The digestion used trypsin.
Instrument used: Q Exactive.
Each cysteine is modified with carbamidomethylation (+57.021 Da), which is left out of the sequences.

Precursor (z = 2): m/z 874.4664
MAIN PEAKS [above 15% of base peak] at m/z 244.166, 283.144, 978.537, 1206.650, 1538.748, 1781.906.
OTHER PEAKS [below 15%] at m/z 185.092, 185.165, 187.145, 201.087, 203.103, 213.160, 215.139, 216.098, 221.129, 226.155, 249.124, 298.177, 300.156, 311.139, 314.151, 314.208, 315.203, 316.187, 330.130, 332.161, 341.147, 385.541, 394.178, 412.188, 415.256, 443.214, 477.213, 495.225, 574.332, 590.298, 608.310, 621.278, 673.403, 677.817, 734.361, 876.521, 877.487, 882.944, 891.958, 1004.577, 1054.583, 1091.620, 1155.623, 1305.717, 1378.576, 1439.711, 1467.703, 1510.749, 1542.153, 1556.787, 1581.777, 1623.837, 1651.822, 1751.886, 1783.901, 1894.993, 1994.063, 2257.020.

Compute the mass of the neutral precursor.
The calculation (m/z − 1.00728) × 2 returns 1746.918 Da.

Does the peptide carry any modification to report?
Modifications to report: none.

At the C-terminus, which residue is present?
Arginine, symbol R.

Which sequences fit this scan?
AEELVDITGFVQSAIR (confidence 99%)

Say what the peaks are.
201.087: b2, 330.130: b3, 443.214: b4, 574.332: y5, 673.403: y6, 877.487: y8, 978.537: y9, 1091.620: y10, 1206.650: y11, 1305.717: y12, 1556.787: b15-NH3

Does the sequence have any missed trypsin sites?
None present.

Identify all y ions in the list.
y5, y6, y8, y9, y10, y11 and y12.

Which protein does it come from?
YjbQ family protein (FUT82_05690, A0A0B7GXD6, Treponema phagedenis), residues 11 to 26.